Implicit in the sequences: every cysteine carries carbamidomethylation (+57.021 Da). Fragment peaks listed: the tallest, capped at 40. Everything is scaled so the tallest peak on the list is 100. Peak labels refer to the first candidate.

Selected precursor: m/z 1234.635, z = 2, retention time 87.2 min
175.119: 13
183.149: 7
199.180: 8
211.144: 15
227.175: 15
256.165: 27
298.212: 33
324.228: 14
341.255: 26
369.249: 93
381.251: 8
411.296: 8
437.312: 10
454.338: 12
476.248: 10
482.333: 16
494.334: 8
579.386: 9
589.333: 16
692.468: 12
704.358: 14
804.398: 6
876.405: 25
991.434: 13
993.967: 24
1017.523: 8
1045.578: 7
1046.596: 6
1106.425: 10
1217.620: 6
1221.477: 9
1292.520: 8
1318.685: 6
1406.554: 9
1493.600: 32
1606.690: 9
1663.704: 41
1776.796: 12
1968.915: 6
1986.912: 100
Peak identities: y1 175.119, y4 476.248, y5 589.333, y6 704.358, y8 876.405, y9 991.434, y11 1221.477, y12 1292.520, y13 1406.554, y14 1493.600, y15 1606.690, y16 1663.704, y17 1776.796, y19 1986.912, y19(2+) 993.967, b2 227.175, b3 298.212, b4 369.249, b5 482.333, b6 579.386, b7 692.468, y19-18 1968.915, a2 199.180, a4 341.255, a5 454.338, internal IP-28 183.149, internal IP 211.144, internal LAA 256.165, internal IPL 324.228, internal PLLG 381.251, internal IPLL 437.312, internal PLLGI 494.334
Putative peptide: ILAAIPLLGISNADDDGDDISVDR
ID confidence: 99%
Formula: C105H174N28O40; Calculated monoisotopic mass: 2467.2442 Da; Bonds covered: 18 of 23; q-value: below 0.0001; From protein: Uncharacterized protein (100119412, A0A7M7QVG1); Taxon: Nasonia vitripennis; Precursor neutral mass: 2467.255 Da

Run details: Species of origin: Nasonia vitripennis. For digestion, trypsin was used. The instrument was Q Exactive HF.